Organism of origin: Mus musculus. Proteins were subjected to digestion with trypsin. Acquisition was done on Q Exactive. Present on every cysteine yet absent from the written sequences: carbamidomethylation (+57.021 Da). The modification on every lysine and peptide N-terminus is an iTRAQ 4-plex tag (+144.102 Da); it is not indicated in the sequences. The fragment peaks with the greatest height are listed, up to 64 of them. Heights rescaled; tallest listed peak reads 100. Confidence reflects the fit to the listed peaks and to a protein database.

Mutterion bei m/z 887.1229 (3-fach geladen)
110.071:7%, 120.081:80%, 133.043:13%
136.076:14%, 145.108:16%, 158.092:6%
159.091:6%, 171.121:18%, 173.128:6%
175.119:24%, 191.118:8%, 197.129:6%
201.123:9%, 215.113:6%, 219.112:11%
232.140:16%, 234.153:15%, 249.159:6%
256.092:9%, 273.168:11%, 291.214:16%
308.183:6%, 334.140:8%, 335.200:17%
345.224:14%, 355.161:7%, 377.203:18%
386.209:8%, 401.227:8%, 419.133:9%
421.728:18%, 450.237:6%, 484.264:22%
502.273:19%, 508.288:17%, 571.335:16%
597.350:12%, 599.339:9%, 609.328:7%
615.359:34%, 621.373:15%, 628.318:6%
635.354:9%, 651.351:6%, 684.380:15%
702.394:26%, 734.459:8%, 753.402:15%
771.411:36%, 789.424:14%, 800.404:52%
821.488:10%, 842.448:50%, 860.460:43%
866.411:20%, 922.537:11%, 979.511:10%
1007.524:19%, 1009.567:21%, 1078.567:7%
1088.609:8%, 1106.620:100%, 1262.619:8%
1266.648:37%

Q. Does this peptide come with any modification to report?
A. No, there is none to report.

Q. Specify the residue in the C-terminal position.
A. Arginine, i.e. R.

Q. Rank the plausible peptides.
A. QQTLSSAFADSLCPSTSLLYLGR
P(correct): 0.99

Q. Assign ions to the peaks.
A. immonium F = 120.081; immonium C(cam) = 133.043; immonium Y = 136.076; tag ion = 145.108; y1-NH3 = 158.092; internal LS-CO = 173.128; y1 = 175.119; internal AF-CO = 191.118; internal LS = 201.123; y2-NH3 = 215.113; internal AF = 219.112; y2 = 232.140; b1 = 273.168; internal FAD = 334.140; y3 = 345.224; b2 = 401.227; b3-H2O = 484.264; b3 = 502.273; y4 = 508.288; b4-H2O = 597.350; internal PSTSLL = 599.339; b4 = 615.359; y5 = 621.373; b5-H2O = 684.380; b5 = 702.394; y6 = 734.459; b6-H2O = 771.411; b6 = 789.424; y7 = 821.488; b7-H2O = 842.448; b7 = 860.460; y8 = 922.537; b8 = 1007.524; y9 = 1009.567; b9 = 1078.567; y10-H2O = 1088.609; y10 = 1106.620; b11-H2O = 1262.619; y11 = 1266.648